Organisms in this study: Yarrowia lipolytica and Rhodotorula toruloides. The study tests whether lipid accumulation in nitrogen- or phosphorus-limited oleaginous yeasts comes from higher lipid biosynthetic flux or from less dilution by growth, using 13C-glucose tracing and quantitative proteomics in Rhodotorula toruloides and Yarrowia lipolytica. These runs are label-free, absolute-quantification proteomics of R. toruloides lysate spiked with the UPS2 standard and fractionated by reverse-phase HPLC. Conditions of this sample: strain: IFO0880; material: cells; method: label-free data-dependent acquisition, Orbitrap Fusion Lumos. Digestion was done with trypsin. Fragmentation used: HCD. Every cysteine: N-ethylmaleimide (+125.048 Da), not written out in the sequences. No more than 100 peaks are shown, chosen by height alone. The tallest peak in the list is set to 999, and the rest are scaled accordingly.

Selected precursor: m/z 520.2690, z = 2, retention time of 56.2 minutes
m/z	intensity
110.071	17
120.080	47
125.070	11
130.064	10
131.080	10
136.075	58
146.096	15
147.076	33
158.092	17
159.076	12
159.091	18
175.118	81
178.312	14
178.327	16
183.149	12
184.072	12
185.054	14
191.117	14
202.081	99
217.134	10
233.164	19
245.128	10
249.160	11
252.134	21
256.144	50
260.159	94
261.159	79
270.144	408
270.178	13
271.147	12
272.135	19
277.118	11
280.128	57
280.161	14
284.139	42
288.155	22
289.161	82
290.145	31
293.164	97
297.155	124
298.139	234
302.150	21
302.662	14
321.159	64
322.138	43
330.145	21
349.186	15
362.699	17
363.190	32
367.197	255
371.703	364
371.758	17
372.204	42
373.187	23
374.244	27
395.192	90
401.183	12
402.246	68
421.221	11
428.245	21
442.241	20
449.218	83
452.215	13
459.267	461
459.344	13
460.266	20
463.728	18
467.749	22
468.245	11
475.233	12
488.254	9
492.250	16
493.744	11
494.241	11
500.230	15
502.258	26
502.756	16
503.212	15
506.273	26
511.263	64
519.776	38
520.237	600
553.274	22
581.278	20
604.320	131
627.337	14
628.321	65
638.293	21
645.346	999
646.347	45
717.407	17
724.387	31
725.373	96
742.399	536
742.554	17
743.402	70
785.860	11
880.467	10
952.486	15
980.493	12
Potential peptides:
1) SN(-nh3)LPWGLNR (50%)
Precursor neutral mass: 1038.523 Da
Fragment assignments: y1 = 175.12 | y2 = 289.16 | y3 = 402.25 | y4 = 459.27 | y5 = 645.35 | y6 = 742.40 | y6^2+ = 371.70 | y7^2+ = 428.25 | b2 = 185.05 | b3 = 298.14 | b4 = 395.19 | b6 = 638.29 | y1-17 = 158.09 | y2-17 = 272.14 | y4-17 = 442.24 | y5-17 = 628.32 | y6-17 = 725.37 | y6-17^2+ = 363.19 | y8-17^2+ = 468.25 | b3-18 = 280.13 | a3 = 270.14 | a4 = 367.20 | precursor-18^2+ = 511.26 | internal PW-28 = 256.14 | internal PW = 284.14 | internal N(-nh3)LPW = 494.24 | imm. W = 159.09 | a3 isotope = 271.15 | y6^2+ isotope = 372.20 | y4 isotope = 460.27 | y5 isotope = 646.35 | y6 isotope = 743.40